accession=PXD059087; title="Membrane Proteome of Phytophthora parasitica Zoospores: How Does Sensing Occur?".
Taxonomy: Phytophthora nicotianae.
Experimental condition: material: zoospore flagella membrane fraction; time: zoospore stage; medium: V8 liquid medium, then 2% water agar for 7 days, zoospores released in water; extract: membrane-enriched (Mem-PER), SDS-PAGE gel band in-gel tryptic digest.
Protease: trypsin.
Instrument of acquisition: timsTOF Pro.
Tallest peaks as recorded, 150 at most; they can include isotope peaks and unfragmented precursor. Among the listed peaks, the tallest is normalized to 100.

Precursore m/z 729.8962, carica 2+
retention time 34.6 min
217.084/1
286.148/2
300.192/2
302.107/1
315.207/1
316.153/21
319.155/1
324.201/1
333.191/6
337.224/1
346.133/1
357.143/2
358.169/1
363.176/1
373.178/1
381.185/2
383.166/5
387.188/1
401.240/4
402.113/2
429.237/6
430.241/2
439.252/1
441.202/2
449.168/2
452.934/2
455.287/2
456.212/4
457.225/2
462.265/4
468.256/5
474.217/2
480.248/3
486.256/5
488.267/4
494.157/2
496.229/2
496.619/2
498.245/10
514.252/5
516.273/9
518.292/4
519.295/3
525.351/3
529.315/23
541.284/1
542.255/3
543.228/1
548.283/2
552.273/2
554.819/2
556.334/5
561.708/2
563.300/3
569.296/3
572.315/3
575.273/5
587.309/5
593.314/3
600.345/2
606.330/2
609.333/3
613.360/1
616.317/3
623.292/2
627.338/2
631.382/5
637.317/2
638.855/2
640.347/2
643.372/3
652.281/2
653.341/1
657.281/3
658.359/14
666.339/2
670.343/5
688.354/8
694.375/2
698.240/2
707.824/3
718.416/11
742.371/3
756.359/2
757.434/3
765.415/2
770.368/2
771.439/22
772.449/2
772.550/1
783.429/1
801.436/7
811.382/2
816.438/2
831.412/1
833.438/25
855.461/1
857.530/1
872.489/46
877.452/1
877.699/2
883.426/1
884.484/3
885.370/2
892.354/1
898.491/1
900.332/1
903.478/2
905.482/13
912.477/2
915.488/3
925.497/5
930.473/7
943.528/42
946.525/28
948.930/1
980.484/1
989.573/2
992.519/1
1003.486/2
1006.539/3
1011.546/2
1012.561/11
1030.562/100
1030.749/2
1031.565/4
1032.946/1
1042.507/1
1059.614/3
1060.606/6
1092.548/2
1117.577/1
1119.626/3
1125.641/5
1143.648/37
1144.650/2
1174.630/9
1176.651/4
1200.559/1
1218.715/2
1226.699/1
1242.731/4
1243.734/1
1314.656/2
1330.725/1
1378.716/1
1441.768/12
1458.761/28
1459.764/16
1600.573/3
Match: TDVISATLEPVWK
Confidence: confident
PTMs: none | Calculated mass: 1457.7766 Da | Backbone bonds with an ion: 9 of 12 | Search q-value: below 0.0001 | Precursor neutral mass: 1457.778 Da | Order not fixed by the main ion series: T1-D2, P10-V11, W12-K13
Assignments: 333.19 y2, 529.32 y4, 658.36 y5, 771.44 y6, 872.49 y7, 943.53 y8, 1030.56 y9, 1143.65 y10, 572.32 y10 2+, 1242.73 y11, 217.08 b2, 316.15 b3, 429.24 b4, 516.27 b5, 587.31 b6, 688.35 b7, 801.44 b8, 930.47 b9, 640.35 y5-H2O, 855.46 y7-NH3, 1012.56 y9-H2O, 1125.64 y10-H2O, 569.30 b6-H2O, 670.34 b7-H2O, 783.43 b8-H2O, 912.48 b9-H2O, 401.24 a4, 300.19 int(VIS), 430.24 b4 isotope, 772.45 y6 isotope, 1031.57 y9 isotope, 1144.65 y10 isotope, 1243.73 y11 isotope